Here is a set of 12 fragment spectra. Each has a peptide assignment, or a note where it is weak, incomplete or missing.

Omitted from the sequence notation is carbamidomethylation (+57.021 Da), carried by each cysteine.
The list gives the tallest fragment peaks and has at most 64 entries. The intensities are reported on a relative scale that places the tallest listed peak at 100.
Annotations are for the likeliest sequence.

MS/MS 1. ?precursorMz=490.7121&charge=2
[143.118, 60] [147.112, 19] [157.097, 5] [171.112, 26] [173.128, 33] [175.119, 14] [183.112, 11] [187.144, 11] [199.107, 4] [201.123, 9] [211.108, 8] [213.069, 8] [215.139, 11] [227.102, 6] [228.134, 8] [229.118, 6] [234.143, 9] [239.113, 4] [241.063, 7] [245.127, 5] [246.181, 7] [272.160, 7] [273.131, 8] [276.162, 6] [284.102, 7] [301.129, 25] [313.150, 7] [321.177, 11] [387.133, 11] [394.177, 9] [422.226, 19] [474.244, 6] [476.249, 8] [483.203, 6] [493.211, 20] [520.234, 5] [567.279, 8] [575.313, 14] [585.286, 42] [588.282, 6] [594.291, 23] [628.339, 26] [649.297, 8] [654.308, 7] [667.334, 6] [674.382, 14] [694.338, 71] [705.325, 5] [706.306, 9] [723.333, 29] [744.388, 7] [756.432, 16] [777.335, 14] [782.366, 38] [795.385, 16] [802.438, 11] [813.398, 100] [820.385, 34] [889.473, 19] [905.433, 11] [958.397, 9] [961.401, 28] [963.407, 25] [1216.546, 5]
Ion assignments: 147.112: y(1) +K, 234.143: y(2) +S, 394.177: y(3) +C, 594.291: y(5) +LS, 723.333: y(6) +E, 820.385: y(7) +P, 387.133: b(3) +CPE, 705.325: y(6)-H2O, 706.306: y(6)-NH3
Suggested sequence: CPELSCSK, probability 90%
Species: Homo sapiens
Observed mass: 979.410 Da
Residues the ladder does not order: L4-S5

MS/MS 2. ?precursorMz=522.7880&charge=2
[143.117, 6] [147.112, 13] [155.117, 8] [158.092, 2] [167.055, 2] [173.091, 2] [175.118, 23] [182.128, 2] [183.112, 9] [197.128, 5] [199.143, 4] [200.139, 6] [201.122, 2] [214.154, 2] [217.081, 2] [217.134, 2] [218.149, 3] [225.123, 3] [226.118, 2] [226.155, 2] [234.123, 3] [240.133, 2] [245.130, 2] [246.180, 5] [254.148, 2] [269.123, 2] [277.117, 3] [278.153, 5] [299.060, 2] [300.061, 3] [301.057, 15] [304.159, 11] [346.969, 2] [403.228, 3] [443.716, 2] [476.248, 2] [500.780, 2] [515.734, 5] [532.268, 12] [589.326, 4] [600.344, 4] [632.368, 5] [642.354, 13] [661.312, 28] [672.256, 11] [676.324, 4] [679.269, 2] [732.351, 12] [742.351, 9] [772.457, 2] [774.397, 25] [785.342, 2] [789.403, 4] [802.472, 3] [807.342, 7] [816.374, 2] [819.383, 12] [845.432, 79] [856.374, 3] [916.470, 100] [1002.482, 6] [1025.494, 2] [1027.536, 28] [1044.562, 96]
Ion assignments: 175.118: y(1) +R, 304.159: y(2) +E, 403.228: y(3) +V, 532.268: y(4) +E, 661.312: y(5) +E, 774.397: y(6) +L, 845.432: y(7) +A, 916.470: y(8) +A, 200.139: b(2) +KA, 158.092: y(1)-NH3, 182.128: b(2)-H2O, 183.112: b(2)-NH3, 254.148: b(3)-NH3, 1044.562: p
Suggested sequence: KAALEEVER, probability 99%
Species: Homo sapiens
Observed mass: 1043.561 Da
Residues the ladder does not order: none

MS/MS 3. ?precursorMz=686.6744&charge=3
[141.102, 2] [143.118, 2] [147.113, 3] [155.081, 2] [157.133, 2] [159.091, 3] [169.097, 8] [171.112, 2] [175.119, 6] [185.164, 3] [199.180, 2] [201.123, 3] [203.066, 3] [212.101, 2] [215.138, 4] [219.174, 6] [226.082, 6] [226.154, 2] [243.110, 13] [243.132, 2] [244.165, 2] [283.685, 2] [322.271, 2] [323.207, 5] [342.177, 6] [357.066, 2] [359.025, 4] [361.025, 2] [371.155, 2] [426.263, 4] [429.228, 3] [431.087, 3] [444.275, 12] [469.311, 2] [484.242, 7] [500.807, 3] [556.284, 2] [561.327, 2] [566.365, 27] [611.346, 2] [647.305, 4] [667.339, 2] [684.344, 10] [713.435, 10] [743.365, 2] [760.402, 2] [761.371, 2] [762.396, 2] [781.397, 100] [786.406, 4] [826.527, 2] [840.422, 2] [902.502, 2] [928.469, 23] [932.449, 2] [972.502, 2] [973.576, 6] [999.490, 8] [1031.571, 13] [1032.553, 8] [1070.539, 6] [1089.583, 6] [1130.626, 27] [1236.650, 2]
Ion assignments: 175.119: y(1) +R, 556.284: y(4) +FSF, 684.344: y(6) +GA, 781.397: y(7) +P, 928.469: y(8) +F, 1070.539: y(10) +AA, 203.066: b(2) +SD, 371.155: b(4) +PA, 484.242: b(5) +L, 647.305: b(6) +Y, 141.102: int PA-CO, 155.081: int PG, 169.097: int PA, 342.177: int GGVQ
Suggested sequence: SDPALYGGVQAAFPGAFSFR, probability 99%
Species: Homo sapiens
Observed mass: 2057.001 Da
Residues the ladder does not order: S1-D2, P3-A4, G7-Q10, G15-A16, F17-F19

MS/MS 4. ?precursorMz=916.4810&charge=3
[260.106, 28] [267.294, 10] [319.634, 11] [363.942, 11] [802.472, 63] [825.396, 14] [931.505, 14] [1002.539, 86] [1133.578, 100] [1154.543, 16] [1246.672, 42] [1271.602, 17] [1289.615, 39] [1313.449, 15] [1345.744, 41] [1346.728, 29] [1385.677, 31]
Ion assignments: 802.472: y(7), 931.505: y(8) +E, 1002.539: y(9) +A, 1133.578: y(10) +M, 1246.672: y(11) +L, 1345.744: y(12) +V, 260.106: b(2) +VC, 1289.615: b(13), 1271.602: b(13)-H2O, 1385.677: b(14)-NH3
Suggested sequence: VCASVTGQSIANTIVLMAEVQLDSLK, probability 90%
Species: Homo sapiens
Observed mass: 2746.421 Da
Residues the ladder does not order: V1-C2, A3-T13, V20-K26

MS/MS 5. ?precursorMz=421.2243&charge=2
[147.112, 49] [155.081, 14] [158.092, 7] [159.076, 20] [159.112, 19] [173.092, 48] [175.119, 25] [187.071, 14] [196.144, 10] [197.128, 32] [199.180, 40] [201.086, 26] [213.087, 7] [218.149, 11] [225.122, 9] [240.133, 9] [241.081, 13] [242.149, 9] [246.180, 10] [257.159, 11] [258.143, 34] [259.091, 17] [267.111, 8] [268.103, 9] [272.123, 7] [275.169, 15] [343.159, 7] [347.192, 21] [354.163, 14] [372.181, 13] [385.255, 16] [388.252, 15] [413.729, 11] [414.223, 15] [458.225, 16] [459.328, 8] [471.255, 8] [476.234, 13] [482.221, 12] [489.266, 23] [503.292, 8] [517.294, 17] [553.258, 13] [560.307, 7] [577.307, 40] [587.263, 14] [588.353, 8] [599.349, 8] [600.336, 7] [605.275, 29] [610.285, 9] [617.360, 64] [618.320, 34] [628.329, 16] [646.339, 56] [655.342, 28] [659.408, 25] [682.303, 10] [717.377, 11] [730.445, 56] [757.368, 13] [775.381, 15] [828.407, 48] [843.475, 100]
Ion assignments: 147.112: y(1) +K, 218.149: y(2) +A, 489.266: y(5) +EAA, 482.221: b(5), 553.258: b(6) +A, 471.255: y(5)-H2O, 155.081: a(2)
Suggested sequence: (pyro)-QAGLEAAAK, probability 90%
Species: Homo sapiens
Observed mass: 840.434 Da
Residues the ladder does not order: Q1-L4

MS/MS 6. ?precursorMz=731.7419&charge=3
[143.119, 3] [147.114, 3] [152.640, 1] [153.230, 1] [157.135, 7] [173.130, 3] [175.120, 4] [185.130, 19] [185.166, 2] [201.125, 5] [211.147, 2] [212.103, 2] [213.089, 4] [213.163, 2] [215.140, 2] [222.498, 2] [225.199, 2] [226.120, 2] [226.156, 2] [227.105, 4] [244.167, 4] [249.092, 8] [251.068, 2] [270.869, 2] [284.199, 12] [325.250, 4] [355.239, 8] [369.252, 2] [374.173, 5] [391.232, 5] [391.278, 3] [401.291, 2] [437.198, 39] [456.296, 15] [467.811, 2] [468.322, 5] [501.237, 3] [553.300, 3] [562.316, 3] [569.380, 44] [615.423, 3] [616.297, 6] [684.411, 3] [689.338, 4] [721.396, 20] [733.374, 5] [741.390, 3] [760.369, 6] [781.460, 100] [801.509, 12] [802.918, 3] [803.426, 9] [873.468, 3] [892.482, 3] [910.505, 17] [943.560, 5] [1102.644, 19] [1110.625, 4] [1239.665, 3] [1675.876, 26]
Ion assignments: 175.120: y(1) +R, 456.296: y(4) +PAL, 569.380: y(5) +L, 684.411: y(6) +D, 781.460: y(7) +P, 391.232: y(7)(2+), 910.505: y(8) +E, 1110.625: y(10) +SL, 1239.665: y(11) +E, 185.130: b(2) +AL, 284.199: b(3) +V, 468.322: b(5) +LA, 157.135: a(2), 173.130: int SL-CO, 185.166: int LV-CO, 201.125: int SL, 211.147: int LP, 213.089: int PD, 213.163: int LV, 227.105: int PE, 374.173: int PEF
Suggested sequence: ALVLAPEFLESLEPDLPALR, probability 98%
Species: Homo sapiens
Observed mass: 2192.204 Da
Residues the ladder does not order: A1-L2, L4-A5, P6-L9, S11-L12, P17-L19

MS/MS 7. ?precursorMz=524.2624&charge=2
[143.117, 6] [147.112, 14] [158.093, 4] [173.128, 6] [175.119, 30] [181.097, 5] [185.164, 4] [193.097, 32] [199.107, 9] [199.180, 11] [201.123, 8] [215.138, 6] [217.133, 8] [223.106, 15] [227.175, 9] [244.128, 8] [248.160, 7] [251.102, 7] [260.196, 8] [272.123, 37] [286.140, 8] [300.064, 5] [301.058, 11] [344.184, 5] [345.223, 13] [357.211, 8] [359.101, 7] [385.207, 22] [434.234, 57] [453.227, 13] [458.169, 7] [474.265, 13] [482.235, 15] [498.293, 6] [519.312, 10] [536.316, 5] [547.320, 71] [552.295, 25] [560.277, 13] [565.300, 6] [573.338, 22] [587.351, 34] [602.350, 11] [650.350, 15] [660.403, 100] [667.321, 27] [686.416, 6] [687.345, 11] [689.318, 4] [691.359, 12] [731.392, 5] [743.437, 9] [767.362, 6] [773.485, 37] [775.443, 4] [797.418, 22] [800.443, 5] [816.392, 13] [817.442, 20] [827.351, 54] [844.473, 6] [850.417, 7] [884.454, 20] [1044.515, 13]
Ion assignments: 147.112: y(1) +K, 248.160: y(2) +T, 519.312: y(5) +ATV, 650.350: y(6) +M, 797.418: y(7) +F, 884.454: y(8) +S, 251.102: b(2) +YS, 223.106: a(2)
Suggested sequence: YSFMATVTK, probability 90%
Species: Homo sapiens
Observed mass: 1046.510 Da
Residues the ladder does not order: A5-V7

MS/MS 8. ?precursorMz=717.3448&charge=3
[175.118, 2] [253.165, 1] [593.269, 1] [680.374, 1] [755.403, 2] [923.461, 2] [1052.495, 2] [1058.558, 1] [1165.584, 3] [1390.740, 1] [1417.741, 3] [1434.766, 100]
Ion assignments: 593.269: y(5), 1052.495: y(9), 680.374: b(7)-NH3, 923.461: b(9)-NH3
Suggested sequence: ASVPTIQDQASAM(ox)QLSQCAK, probability 60%; or another sequence or form, probability 40%
Observed mass: 2149.013 Da

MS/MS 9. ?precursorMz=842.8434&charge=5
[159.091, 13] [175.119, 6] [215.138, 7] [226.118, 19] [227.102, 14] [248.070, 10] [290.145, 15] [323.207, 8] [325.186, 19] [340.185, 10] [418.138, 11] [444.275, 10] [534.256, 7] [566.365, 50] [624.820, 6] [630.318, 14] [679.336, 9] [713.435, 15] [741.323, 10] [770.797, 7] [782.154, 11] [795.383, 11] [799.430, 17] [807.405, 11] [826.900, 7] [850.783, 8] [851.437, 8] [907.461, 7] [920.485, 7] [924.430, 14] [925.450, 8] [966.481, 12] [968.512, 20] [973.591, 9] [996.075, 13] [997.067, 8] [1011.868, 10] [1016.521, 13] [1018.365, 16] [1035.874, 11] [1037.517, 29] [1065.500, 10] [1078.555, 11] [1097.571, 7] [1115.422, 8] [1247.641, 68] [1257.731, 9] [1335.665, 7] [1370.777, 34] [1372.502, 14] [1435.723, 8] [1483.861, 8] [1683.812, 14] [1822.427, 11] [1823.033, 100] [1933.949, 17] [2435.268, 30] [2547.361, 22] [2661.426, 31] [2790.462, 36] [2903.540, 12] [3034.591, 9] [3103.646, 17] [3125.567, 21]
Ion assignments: 175.119: y(1) +R, 290.145: y(2) +D, 630.318: y(5) +PKD, 851.437: y(15)(2+), 2435.268: y(22), 2661.426: y(24) +LI, 2790.462: y(25) +E, 2903.540: y(26) +L, 968.512: y(26)(3+), 3103.646: y(28) +AE, 1822.427: y(32)(2+), 340.185: b(3) +LEP, 1683.812: y(15)-H2O, 215.138: a(2), 325.186: int PQV, 679.336: int PQVPEQ, 159.091: immonium W
Suggested sequence: LEPQVPEQWAELELIVQRPGPVPAHSLCGHLVPKDDR, probability 90%
Species: Homo sapiens
Observed mass: 4209.181 Da
Residues the ladder does not order: L1-P3, Q4-V5, P6-W9, A10-E11, V16-V22, P23-V32, P33-D35

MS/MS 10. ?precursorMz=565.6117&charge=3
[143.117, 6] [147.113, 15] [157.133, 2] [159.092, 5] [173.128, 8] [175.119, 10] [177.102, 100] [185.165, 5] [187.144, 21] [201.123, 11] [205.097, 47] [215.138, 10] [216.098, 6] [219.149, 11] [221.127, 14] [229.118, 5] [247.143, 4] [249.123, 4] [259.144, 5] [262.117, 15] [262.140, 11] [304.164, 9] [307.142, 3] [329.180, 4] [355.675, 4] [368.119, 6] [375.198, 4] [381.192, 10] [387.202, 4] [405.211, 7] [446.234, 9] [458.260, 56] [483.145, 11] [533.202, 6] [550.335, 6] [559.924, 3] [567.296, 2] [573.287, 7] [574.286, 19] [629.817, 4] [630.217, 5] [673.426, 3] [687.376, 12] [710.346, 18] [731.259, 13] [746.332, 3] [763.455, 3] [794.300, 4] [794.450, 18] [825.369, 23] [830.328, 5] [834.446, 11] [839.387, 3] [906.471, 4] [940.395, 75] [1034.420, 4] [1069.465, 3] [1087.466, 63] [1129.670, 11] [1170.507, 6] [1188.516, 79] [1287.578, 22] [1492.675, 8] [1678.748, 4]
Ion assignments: 175.119: y(1) +R, 304.164: y(2) +E, 375.198: y(3) +A, 446.234: y(4) +A, 687.376: y(6) +LQ, 834.446: y(7) +F, 533.202: b(4)
Suggested sequence: QM(ox)EQISQFLQAAER, probability 90%
Species: Homo sapiens
Observed mass: 1693.813 Da
Residues the ladder does not order: Q1-Q4, I5-Q7, L9-Q10

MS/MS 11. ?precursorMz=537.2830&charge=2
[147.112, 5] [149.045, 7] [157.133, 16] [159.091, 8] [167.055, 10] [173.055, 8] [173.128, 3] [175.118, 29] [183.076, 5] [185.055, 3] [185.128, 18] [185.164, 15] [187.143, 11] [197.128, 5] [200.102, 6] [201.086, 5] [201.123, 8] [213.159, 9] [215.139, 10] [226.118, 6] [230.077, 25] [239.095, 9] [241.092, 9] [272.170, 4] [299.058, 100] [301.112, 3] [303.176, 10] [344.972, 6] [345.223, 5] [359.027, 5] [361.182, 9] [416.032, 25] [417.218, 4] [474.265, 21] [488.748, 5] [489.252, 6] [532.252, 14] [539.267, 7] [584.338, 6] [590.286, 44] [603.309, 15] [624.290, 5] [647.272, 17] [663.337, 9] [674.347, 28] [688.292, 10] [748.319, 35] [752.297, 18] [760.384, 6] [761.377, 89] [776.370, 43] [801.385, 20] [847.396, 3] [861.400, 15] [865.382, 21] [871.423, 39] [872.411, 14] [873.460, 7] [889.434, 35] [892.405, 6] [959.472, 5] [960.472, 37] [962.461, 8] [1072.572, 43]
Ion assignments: 175.118: y(1) +R, 361.182: y(3) +AD, 474.265: y(4) +L, 603.309: y(5) +E, 674.347: y(6) +A, 761.377: y(7) +S, 889.434: y(8) +Q, 960.472: y(9) +A, 185.128: b(2) +IA, 871.423: y(8)-H2O, 872.411: y(8)-NH3, 157.133: a(2)
Suggested sequence: IAQSAELADR, probability 99%
Species: Homo sapiens
Observed mass: 1072.551 Da
Residues the ladder does not order: A8-D9

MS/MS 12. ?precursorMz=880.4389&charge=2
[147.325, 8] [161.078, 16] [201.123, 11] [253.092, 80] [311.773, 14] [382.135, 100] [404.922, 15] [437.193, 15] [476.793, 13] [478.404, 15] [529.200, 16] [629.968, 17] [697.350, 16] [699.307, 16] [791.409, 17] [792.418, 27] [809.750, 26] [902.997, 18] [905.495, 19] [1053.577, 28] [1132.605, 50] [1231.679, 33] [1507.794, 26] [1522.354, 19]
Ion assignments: 791.409: y(7), 1132.605: y(10) +DIL, 1231.679: y(11) +V, 1507.794: y(13) +EF, 253.092: b(2) +DH, 382.135: b(3) +E, 529.200: b(4) +F
Suggested sequence: DHEFVDILGLVSEMR, probability 90%
Species: Homo sapiens
Observed mass: 1758.863 Da
Residues the ladder does not order: D1-H2, D6-L8, G9-R15

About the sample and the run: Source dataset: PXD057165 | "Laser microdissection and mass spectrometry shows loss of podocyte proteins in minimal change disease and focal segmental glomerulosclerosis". organism=Homo sapiens. Proteins were digested with trypsin. Spectrometer: Q Exactive.